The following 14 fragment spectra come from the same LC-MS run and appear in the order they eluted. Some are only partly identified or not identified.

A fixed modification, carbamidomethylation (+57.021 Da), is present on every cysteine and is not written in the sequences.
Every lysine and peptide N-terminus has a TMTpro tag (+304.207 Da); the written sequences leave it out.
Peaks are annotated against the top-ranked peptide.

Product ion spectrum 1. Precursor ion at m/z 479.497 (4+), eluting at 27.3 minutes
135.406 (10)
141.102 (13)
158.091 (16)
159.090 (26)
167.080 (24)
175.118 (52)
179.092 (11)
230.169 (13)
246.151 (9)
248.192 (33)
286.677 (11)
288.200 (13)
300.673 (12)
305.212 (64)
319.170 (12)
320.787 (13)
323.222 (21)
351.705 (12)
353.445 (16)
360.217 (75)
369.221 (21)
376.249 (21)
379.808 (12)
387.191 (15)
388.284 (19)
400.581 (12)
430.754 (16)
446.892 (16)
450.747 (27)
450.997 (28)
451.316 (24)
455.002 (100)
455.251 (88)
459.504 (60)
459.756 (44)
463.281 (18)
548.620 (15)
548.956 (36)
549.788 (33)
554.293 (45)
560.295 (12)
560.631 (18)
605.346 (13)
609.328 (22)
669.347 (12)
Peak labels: 175.118 [y1 +R], 369.221 [y3 +PP], 360.217 [y6^2+ +PPR], 376.249 [b1 +A], 463.281 [b2 +S], 300.673 [b3^2+ +H], 158.091 [y1-NH3], 605.346 [y5-NH3], 351.705 [y6-NH3^2+], 609.328 [y10-H3PO4^2+], 549.788 [b7-H3PO4^2+], 455.002 [prec-H3PO4^4+], 159.090 [immonium W], 305.212 [intact tag], 455.251 [prec-H3PO4^4+ 13C]
Candidate sequences:
1) ASHWSRS[+79.9663]PPRPPR (confidence 85%)
2) ASHWS[+79.9663]RSPPRPPR (confidence 10%)

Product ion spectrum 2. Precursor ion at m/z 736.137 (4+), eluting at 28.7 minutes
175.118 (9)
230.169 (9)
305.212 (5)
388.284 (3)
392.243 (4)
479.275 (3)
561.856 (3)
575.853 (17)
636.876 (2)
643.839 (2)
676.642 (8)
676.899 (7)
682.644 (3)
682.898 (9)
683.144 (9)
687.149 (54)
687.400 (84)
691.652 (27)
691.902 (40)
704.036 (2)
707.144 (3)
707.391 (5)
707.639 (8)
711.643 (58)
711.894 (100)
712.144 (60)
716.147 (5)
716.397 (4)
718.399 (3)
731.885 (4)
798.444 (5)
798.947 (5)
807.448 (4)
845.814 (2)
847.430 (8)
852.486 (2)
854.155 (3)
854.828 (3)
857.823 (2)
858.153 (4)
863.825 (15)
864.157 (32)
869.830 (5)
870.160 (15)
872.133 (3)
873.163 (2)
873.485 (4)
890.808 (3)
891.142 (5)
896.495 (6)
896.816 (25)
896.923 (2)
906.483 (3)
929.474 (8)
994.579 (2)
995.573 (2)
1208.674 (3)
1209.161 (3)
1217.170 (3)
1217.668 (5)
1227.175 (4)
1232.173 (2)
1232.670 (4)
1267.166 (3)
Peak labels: 175.118 [y1 +R], 392.243 [b1 +S], 479.275 [b2 +S], 718.399 [b5 +PAA], 575.853 [b6^2+ +K], 847.430 [y13-H3PO4^2+], 687.400 [b9-H3PO4^2+], 711.643 [prec-H3PO4^4+], 731.885 [prec-NH3^4+], 305.212 [intact tag], 711.894 [prec-H3PO4^4+ 13C], 712.144 [prec-H3PO4^4+ 13C2]
Candidate sequences:
1) SSPAAKPGS[+79.9663]T[+79.9663]PSRPSSAKR (confidence 15%)
2) SSPAAKPGS[+79.9663]TPS[+79.9663]RPSSAKR (confidence 15%)
3) SSPAAKPGS[+79.9663]TPSRPSS[+79.9663]AKR (confidence 15%)
4) SSPAAKPGS[+79.9663]TPSRPS[+79.9663]SAKR (confidence 10%)

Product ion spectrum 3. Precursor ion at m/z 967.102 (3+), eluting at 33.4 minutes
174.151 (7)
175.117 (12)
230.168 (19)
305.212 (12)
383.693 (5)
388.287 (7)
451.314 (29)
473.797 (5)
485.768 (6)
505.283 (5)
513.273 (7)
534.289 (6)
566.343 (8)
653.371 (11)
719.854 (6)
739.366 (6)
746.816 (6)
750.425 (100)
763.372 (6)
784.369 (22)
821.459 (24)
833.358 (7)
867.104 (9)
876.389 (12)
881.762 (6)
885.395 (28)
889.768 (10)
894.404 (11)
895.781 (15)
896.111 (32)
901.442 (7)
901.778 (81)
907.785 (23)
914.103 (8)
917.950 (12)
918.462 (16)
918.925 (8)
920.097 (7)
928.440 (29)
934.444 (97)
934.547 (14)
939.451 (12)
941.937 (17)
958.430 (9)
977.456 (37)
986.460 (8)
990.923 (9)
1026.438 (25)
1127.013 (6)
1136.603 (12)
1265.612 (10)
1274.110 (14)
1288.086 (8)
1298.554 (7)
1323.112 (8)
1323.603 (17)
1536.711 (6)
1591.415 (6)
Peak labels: 451.314 [y1 +K], 566.343 [y2 +D], 653.371 [y3 +S], 750.425 [y4 +P], 821.459 [y5 +A], 934.547 [y6 +L], 1136.603 [y8 +SD], 1026.438 [b6-NH3], 1298.554 [b9-H3PO4], 833.358 [b12-H3PO4^2+], 990.923 [b15-H3PO4^2+], 934.444 [prec-H3PO4^3+], 305.212 [intact tag]
Candidate sequences:
1) QRGS[+79.9663]ETGS[+79.9663]ETHESDLAPSDK (confidence 45%)
2) QRGS[+79.9663]ET[+79.9663]GSETHESDLAPSDK (confidence 20%)
3) QRGSET[+79.9663]GS[+79.9663]ETHESDLAPSDK (confidence 15%)
4) QRGS[+79.9663]ETGSET[+79.9663]HESDLAPSDK (confidence 5%)

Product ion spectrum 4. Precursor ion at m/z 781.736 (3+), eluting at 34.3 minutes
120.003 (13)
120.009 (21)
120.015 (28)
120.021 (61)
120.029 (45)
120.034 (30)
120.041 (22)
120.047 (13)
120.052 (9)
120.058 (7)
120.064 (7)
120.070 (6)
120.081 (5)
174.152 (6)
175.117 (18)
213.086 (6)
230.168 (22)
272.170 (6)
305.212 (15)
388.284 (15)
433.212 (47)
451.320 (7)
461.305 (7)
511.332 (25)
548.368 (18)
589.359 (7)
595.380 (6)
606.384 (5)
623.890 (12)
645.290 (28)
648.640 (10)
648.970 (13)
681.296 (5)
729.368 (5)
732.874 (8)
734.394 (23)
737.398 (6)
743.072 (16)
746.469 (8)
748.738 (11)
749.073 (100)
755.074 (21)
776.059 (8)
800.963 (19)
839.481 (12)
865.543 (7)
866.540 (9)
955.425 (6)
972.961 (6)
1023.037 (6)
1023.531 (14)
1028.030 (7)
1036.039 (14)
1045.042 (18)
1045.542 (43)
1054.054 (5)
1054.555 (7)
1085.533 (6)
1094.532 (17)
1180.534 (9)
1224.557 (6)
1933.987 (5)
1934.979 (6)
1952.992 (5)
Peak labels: 175.117 [y1 +R], 433.212 [y4 +GNS], 645.290 [y6 +PD], 461.305 [b2 +GV], 589.359 [b3 +Q], 511.332 [b4^2+ +K], 595.380 [b6^2+ +PA], 623.890 [b7^2+ +G], 1224.557 [y13-H3PO4], 800.963 [b11-H3PO4^2+], 1036.039 [b16-H3PO4^2+], 749.073 [prec-H3PO4^3+], 776.059 [prec-NH3^3+], 305.212 [intact tag]
Candidate sequences:
1) GVQKPAGPSTS[+79.9663]PDGNSR (confidence 80%)
2) GVQKPAGPS[+79.9663]TSPDGNSR (confidence 10%)
3) GVQKPAGPST[+79.9663]SPDGNSR (confidence 5%)

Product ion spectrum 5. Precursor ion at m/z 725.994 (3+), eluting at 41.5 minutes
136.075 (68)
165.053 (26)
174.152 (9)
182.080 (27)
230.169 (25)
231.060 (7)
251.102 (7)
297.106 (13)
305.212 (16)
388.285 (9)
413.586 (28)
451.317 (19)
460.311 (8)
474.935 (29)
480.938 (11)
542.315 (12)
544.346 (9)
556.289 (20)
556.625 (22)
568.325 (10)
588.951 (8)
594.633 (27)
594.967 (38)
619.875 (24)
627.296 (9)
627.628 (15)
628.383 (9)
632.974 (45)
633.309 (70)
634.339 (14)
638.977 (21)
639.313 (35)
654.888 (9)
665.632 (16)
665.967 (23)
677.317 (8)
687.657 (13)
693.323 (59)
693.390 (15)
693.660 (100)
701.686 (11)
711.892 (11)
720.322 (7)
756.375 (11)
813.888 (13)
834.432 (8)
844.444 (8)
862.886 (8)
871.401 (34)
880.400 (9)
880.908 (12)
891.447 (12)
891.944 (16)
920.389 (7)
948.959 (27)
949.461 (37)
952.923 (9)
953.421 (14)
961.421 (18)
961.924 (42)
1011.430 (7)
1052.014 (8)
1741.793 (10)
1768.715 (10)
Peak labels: 182.080 [y1 +Y], 297.106 [y2 +D], 619.875 [b5^2+], 711.892 [b7-H3PO4^2+], 891.447 [b10-H3PO4^2+], 948.959 [b11-H3PO4^2+], 720.322 [prec-NH3^3+], 136.075 [immonium Y], 305.212 [intact tag], 891.944 [b10-H3PO4^2+ 13C], 949.461 [b11-H3PO4^2+ 13C]
Candidate sequences:
1) RKVMDS[+79.9663]DEDDDY (confidence 90%)

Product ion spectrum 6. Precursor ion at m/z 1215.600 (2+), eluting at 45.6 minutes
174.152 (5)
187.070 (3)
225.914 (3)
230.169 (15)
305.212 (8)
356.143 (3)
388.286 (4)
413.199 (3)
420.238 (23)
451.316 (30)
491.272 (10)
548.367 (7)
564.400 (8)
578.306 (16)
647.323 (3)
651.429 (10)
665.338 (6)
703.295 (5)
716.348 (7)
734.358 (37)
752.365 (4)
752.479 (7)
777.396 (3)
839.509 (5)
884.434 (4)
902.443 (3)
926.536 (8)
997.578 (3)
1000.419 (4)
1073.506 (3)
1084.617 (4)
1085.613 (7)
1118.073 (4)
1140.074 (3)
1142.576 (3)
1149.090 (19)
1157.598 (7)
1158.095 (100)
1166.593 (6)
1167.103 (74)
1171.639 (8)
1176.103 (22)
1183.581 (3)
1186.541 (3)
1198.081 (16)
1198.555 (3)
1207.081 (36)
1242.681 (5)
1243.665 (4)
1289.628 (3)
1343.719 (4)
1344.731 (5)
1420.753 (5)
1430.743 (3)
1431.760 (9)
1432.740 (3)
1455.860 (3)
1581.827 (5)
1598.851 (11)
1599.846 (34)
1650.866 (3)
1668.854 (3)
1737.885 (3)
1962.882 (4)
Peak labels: 451.316 [y1 +K], 564.400 [y2 +L], 651.429 [y3 +S], 752.479 [y4 +T], 839.509 [y5 +S], 926.536 [y6 +S], 997.578 [y7 +A], 1084.617 [y8 +S], 1171.639 [y9 +S], 1242.681 [y10 +A], 1343.719 [y11 +T], 1430.743 [y12 +S], 1598.851 [y14 +PA], 420.238 [b1 +D], 491.272 [b2 +A], 578.306 [b3 +S], 665.338 [b4 +S], 1000.419 [b7 +S[+79.9663]PA], 1581.827 [y14-NH3], 647.323 [b4-H2O], 734.358 [b5-H3PO4], 902.443 [b7-H3PO4], 1166.593 [prec-H3PO4^2+], 1207.081 [prec-NH3^2+], 305.212 [intact tag], 1344.731 [y11 13C]
Candidate sequences:
1) DASSS[+79.9663]PASTASSASSTSLK (confidence 90%)

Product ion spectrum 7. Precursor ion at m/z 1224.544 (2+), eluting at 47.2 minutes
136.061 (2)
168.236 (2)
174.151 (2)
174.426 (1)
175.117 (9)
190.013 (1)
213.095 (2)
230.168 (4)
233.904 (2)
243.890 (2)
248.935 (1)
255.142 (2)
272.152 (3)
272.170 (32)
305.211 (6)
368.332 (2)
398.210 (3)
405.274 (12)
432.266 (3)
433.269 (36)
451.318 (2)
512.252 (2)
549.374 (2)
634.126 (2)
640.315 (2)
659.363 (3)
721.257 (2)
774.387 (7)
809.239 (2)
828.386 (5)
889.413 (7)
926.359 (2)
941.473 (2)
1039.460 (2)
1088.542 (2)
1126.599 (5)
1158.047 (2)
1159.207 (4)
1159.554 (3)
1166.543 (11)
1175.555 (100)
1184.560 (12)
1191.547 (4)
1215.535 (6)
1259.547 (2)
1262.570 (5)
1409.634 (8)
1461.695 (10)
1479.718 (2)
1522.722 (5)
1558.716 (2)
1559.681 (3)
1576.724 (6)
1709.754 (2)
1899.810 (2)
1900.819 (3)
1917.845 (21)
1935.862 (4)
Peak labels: 175.117 [y1 +R], 272.170 [y2 +P], 926.359 [y8], 1559.681 [y14], 433.269 [b1 +Q], 659.363 [b3 +PE], 774.387 [b4 +D], 889.413 [b5 +D], 1262.570 [b9], 1409.634 [b10 +F], 1522.722 [b11 +I], 255.142 [y2-NH3], 398.210 [y4-H3PO4], 512.252 [y5-H3PO4], 640.315 [y6-H3PO4], 721.257 [y6-NH3], 828.386 [y8-H3PO4], 941.473 [y9-H3PO4], 1088.542 [y10-H3PO4], 1461.695 [y14-H3PO4], 1576.724 [y15-H3PO4], 1917.845 [y18-H3PO4], 1935.862 [b15-NH3], 405.274 [a1], 1175.555 [prec-H3PO4^2+], 1215.535 [prec-H2O^2+], 305.211 [intact tag]
Candidate sequences:
1) QPEDDSSQAFISTQNGS[+79.9663]PR (confidence 99%)

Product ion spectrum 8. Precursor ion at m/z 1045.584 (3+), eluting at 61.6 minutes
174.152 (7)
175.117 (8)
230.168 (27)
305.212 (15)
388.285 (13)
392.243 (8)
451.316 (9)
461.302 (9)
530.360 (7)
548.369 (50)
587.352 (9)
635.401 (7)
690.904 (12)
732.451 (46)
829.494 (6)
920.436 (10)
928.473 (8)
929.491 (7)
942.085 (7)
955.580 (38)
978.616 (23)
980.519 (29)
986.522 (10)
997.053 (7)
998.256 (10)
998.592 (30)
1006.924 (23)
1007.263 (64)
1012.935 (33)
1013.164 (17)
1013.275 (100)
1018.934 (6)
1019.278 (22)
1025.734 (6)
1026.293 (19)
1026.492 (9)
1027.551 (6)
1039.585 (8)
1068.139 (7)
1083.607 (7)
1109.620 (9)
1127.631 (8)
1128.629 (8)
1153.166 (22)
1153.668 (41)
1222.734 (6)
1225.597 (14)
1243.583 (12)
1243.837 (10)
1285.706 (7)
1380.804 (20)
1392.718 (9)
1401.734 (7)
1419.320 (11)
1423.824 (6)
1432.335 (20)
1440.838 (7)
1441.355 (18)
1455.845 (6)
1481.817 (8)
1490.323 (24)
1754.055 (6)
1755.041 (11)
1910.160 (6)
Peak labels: 451.316 [y1 +K], 548.369 [y2 +P], 635.401 [y3 +S], 732.451 [y4 +P], 1225.597 [y8], 392.243 [b1 +S], 978.616 [b4 +GPK], 1222.734 [b6 +PF], 1380.804 [b8 +SA], 690.904 [b8^2+], 1910.160 [b10 +PK], 955.580 [b10^2+], 1068.139 [b12^2+ +PQ], 530.360 [y2-H2O], 1127.631 [y8-H3PO4], 1153.166 [b14-H3PO4^2+], 1012.935 [prec-H3PO4^3+], 1039.585 [prec-H2O^3+], 305.212 [intact tag], 1013.275 [prec-H3PO4^3+ 13C], 1128.629 [y8-H3PO4 13C], 1153.668 [b14-H3PO4^2+ 13C]
Candidate sequences:
1) SGPKPFSAPKPQTS[+79.9663]PSPK (confidence 90%)
2) SGPKPFSAPKPQT[+79.9663]SPSPK (confidence 5%)

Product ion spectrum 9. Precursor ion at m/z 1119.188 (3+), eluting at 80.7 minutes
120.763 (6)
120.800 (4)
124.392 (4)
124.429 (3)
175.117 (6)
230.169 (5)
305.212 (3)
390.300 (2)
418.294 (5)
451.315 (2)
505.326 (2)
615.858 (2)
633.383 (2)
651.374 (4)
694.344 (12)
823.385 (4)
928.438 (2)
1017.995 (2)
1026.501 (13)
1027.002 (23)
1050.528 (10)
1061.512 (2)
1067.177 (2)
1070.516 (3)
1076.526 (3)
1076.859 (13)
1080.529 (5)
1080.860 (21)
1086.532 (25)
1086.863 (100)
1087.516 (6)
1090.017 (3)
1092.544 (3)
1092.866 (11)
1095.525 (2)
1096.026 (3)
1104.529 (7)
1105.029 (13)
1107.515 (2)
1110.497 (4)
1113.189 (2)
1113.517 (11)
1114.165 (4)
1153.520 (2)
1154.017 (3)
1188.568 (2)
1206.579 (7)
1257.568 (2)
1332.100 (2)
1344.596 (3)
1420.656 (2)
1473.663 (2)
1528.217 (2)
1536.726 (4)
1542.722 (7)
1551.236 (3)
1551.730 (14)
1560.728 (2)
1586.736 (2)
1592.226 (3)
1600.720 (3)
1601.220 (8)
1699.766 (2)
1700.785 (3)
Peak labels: 175.117 [y1 +R], 694.344 [y6], 823.385 [y7 +E], 1110.497 [y10 +GTE], 1257.568 [y11 +F], 1344.596 [y12 +S], 1699.766 [y15 +NLQ], 928.438 [y16^2+ +R], 1026.501 [y18^2+ +PV], 1153.520 [y20^2+ +SS[+79.9663]], 418.294 [b1 +L], 505.326 [b2 +S], 633.383 [b3 +Q], 1050.528 [b7], 1017.995 [y18-NH3^2+], 1104.529 [y20-H3PO4^2+], 1420.656 [y26-H3PO4^2+], 1206.579 [b9-H3PO4], 390.300 [a1], 1086.532 [prec-H3PO4^3+], 1113.189 [prec-H2O^3+], 1113.517 [prec-NH3^3+], 305.212 [intact tag], 1027.002 [y18^2+ 13C], 1105.029 [y20-H3PO4^2+ 13C], 1154.017 [y20^2+ 13C]
Candidate sequences:
1) LSQSSQDSS[+79.9663]PVRNLQSFGTEEPAYSTR (confidence 90%)
2) LSQSSQDS[+79.9663]SPVRNLQSFGTEEPAYSTR (confidence 10%)

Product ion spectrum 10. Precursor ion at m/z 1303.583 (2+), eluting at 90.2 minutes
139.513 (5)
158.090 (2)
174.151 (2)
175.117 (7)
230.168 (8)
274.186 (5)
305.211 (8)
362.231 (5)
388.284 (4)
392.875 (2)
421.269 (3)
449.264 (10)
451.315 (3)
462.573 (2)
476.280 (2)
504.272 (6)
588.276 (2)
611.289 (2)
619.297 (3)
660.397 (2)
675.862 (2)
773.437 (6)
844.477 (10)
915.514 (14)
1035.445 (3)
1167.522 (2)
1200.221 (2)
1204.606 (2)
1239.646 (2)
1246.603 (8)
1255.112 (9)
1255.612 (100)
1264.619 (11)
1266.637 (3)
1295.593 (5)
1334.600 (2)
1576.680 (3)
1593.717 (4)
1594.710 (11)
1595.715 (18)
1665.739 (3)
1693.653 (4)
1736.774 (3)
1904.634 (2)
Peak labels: 175.117 [y1 +R], 274.186 [y2 +V], 504.272 [y4 +TE], 619.297 [y5 +D], 362.231 [b1 +G], 449.264 [b2 +S], 773.437 [b5 +PLN], 844.477 [b6 +A], 915.514 [b7 +A], 158.090 [y1-NH3], 1593.717 [y14-H3PO4], 421.269 [a2], 305.211 [intact tag]
Candidate sequences:
1) GSPLNAAPYGIES[+79.9663]MSQDTEVR (confidence 50%)
2) GSPLNAAPYGIESMS[+79.9663]QDTEVR (confidence 35%)

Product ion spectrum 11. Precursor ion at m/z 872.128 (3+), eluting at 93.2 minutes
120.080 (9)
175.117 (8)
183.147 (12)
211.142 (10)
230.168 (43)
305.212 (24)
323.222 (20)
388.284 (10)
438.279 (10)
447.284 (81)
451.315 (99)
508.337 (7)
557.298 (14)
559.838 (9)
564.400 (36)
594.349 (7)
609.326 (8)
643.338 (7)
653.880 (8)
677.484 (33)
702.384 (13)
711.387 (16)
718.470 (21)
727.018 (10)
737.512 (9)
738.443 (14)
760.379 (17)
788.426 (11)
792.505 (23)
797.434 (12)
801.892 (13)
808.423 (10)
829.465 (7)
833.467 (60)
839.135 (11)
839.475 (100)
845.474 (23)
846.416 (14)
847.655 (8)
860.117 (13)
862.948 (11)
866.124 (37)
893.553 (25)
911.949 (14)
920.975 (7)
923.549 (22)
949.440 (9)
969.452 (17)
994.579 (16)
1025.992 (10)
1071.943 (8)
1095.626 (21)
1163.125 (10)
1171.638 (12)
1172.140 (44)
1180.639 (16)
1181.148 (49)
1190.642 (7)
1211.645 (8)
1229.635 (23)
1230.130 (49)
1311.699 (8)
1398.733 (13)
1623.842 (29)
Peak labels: 451.315 [y1 +K], 564.400 [y2 +L], 677.484 [y3 +L], 792.505 [y4 +D], 923.549 [y5 +M], 994.579 [y6 +A], 1095.626 [y7 +T], 1311.699 [y9 +TD], 1398.733 [y10 +S], 1623.842 [y12 +PQ], 737.512 [b1 +K], 760.379 [b8^2+], 846.416 [b10^2+ +TA], 911.949 [b11^2+ +M], 969.452 [b12^2+ +D], 1025.992 [b13^2+ +L], 893.553 [b3-H3PO4], 447.284 [b3-H3PO4^2+], 559.838 [b5-H3PO4^2+], 643.338 [b6-H2O^2+], 653.880 [b7-H3PO4^2+], 711.387 [b8-H3PO4^2+], 801.892 [b9-H2O^2+], 797.434 [b10-H3PO4^2+], 862.948 [b11-H3PO4^2+], 839.475 [prec-H3PO4^3+], 866.124 [prec-H2O^3+], 305.212 [intact tag]
Candidate sequences:
1) KSS[+79.9663]PQSTDTAMDLLK (confidence 95%)
2) KS[+79.9663]SPQSTDTAMDLLK (confidence 5%)

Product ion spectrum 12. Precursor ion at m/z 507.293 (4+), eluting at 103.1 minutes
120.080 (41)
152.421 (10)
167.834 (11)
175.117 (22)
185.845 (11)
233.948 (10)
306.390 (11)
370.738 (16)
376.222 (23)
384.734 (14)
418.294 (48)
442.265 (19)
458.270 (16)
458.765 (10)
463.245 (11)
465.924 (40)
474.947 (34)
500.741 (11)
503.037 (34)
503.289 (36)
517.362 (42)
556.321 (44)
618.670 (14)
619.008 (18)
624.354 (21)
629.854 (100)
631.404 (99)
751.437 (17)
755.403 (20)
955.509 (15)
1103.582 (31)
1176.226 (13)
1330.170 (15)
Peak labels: 175.117 [y1 +R], 442.265 [y4^2+ +EFK], 556.321 [y6^2+ +VE], 629.854 [y7^2+ +F], 465.924 [y8^3+ +H], 755.403 [y9^2+ +N], 418.294 [b1 +L], 517.362 [b2 +V], 631.404 [b3 +N], 384.734 [b4^2+ +H], 458.270 [b5^2+ +F], 751.437 [b4-NH3], 376.222 [b4-NH3^2+], 503.037 [prec-NH3^4+], 120.080 [immonium F], 503.289 [prec-NH3^4+ 13C]
Candidate sequences:
1) LVNHFVEEFKR (confidence 99%)

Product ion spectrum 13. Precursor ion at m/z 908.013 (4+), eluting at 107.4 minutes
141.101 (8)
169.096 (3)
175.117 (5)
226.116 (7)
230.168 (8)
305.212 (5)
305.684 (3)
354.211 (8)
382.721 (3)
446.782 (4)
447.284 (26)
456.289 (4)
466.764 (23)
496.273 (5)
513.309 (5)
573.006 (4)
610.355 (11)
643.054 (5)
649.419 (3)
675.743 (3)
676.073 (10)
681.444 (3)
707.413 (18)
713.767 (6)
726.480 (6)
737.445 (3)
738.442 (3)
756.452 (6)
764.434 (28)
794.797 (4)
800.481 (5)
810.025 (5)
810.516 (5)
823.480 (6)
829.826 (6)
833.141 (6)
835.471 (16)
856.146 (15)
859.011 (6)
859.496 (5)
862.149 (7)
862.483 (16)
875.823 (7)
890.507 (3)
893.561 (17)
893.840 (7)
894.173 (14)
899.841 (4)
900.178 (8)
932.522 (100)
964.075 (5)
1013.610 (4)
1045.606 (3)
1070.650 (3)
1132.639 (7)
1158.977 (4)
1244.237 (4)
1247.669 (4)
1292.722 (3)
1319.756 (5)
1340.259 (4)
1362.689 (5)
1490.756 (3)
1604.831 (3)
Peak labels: 175.117 [y1 +R], 513.309 [y4 +PQI], 305.684 [y5^2+ +P], 707.413 [y6 +P], 354.211 [y6^2+], 764.434 [y7 +G], 382.721 [y7^2+], 835.471 [y8 +A], 932.522 [y9 +P], 466.764 [y9^2+], 1045.606 [y10 +L], 1132.639 [y11 +S], 1247.669 [y12 +D], 1362.689 [y13 +D], 1490.756 [y14 +Q], 1319.756 [y22^2+], 496.273 [b3^2+ +SKS[+79.9663]], 859.011 [b7^2+], 573.006 [b7^3+], 964.075 [b9^2+ +PI], 643.054 [b9^3+], 1013.610 [b10^2+ +V], 676.073 [b10^3+], 713.767 [b11^3+ +I], 756.452 [b12^3+ +Q], 794.797 [b13^3+ +D], 833.141 [b14^3+ +D], 1292.722 [b15^2+ +S], 862.149 [b15^3+], 899.841 [b16^3+ +L], 893.561 [b3-H3PO4], 447.284 [b3-H3PO4^2+], 810.025 [b7-H3PO4^2+], 1340.259 [b16-H2O^2+], 141.101 [PA-CO internal], 169.096 [PA internal], 226.116 [PQ internal], 726.480 [PPKV internal], 305.212 [intact tag], 862.483 [b15^3+ 13C], 900.178 [b16^3+ 13C]
Candidate sequences:
1) SKS[+79.9663]PPKVPIVIQDDSLPAGPPPQIR (confidence 90%)
2) S[+79.9663]KSPPKVPIVIQDDSLPAGPPPQIR (confidence 10%)

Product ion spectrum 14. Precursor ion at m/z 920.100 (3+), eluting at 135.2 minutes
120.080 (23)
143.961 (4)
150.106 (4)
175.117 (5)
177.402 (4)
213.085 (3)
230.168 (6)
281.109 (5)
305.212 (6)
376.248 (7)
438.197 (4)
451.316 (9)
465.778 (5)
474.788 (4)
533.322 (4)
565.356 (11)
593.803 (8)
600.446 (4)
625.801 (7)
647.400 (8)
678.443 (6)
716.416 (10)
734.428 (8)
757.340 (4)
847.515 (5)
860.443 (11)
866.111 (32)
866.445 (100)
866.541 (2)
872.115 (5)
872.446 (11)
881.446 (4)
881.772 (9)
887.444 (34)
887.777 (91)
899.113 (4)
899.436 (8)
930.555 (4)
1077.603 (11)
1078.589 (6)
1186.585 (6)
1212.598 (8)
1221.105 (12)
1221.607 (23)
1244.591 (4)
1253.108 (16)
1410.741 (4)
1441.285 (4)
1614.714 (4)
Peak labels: 175.117 [y1 +R], 376.248 [b1 +A], 647.400 [b4 +GTL], 734.428 [b5 +S], 847.515 [b6 +I], 1077.603 [b8 +TE], 1410.741 [b11 +FAD], 625.801 [y12-H3PO4^2+], 716.416 [b5-H2O], 930.555 [b7-H2O], 887.444 [prec-H3PO4^3+], 120.080 [immonium F], 305.212 [intact tag], 887.777 [prec-H3PO4^3+ 13C]
Candidate sequences:
1) AGTLSITEFADM[+15.9949]LSGNAGGFRS[+79.9663]R (confidence 60%)
2) AGTLSITEFADM[+15.9949]LS[+79.9663]GNAGGFRSR (confidence 30%)

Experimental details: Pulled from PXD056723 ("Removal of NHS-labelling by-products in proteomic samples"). The study covers Homo sapiens and Bos taurus. The protein sample was treated with trypsin for digestion. Fragmentation by HCD; spectra measured on Orbitrap Ascend.